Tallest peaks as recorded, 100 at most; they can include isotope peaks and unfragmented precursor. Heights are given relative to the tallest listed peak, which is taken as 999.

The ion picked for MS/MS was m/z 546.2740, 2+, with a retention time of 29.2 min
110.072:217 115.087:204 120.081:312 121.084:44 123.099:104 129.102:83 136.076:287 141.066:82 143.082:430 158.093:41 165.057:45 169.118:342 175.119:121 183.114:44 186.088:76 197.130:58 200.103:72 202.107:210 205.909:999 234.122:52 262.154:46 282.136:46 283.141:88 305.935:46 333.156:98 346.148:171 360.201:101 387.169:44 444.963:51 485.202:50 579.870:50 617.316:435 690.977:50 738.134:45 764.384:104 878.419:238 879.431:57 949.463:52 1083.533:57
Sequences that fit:
#1 AAANFAWANR: confident, 99%
Mass error: +2.4 ppm | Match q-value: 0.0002 | Species: Pyrococcus furiosus | Neutral mass: 1090.533 Da | Order not fixed by the main ion series: A3-N4, A6-W7, A8-N9
What each peak is: y1 (175.12), y3 (360.20), y5 (617.32), y6 (764.38), y8 (949.46), b2 (143.08), y1-NH3 (158.09), a2 (115.09), int ANF (333.16), imm F (120.08), imm F M+1 (121.08)

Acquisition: The sample under study is from Pyrococcus furiosus. His-tag pulldown on MagneHis beads from lysed cells, acetone precipitation, SDS-PAGE with 23 gel slices, in-gel trypsin digestion, C18 nanoLC, Q Exactive HF DDA Top30; Mascot-merged results per lane. Recorded for this sample: strain: HisOnly; material: His-tag affinity eluate from cell lysate; genotype: plasmid expressing 6xHis-tag only; treatment: pulldown bait: His-tag only (control); time: 12 hours growth; medium: half-strength SME with yeast extract, peptone, pyruvate; setting: 95 °C, anaerobic. Digestion was done with trypsin. The mass spectrometer was Q Exactive HF.